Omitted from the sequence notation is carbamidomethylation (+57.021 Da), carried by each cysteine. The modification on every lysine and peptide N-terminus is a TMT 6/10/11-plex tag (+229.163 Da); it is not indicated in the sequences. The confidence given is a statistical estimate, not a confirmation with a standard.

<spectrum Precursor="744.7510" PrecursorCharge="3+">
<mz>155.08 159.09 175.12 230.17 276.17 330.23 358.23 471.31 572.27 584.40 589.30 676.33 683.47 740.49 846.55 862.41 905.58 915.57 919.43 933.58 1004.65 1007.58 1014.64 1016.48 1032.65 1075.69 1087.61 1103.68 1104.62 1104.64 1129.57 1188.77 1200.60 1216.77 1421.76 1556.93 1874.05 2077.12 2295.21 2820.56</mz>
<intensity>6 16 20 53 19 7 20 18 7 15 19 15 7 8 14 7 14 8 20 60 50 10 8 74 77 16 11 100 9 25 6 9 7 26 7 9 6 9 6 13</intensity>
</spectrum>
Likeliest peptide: SKATSVALPGWSPSETR
Reliability: secure, 99%
Competing matches: none in contention
Modifications: only the fixed ones; Bond coverage: 11 of 16; From protein: Serine/threonine-protein kinase N2 (PKN2, Q16513); Residues: 349-365; Taxon: Homo sapiens
Ions assigned: 155.08: internal-PG | 159.09: immonium W | 175.12: y1 | 230.17: tag ion | 276.17: y2 | 572.27: y5-NH3 | 589.30: y5 | 676.33: y6 | 846.55: b4 | 862.41: y7 | 905.58: a5 | 915.57: b5-H2O | 919.43: y8 | 933.58: b5 | 1004.65: a6 | 1014.64: b6-H2O | 1016.48: y9 | 1032.65: b6 | 1075.69: a7 | 1103.68: b7 | 1129.57: y10 | 1188.77: a8 | 1200.60: y11 | 1216.77: b8 | 1556.93: b11

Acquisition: Taxonomy: Homo sapiens. Conditions of this sample: strain: iPSC line with NKX2-1 GFP and SFTPC tdTomato reporters; material: iPSC-derived alveolar epithelial type 2 cells; genotype: doxycycline-inducible KRAS G12D in AAVS1; extract: whole proteome; tmt mix: doxycycline vs vehicle. Digested with trypsin. Measurements were performed with Q Exactive HF-X as the instrument. Multiply charged fragments may be listed at their singly charged m/z, since the data were charge-deconvoluted.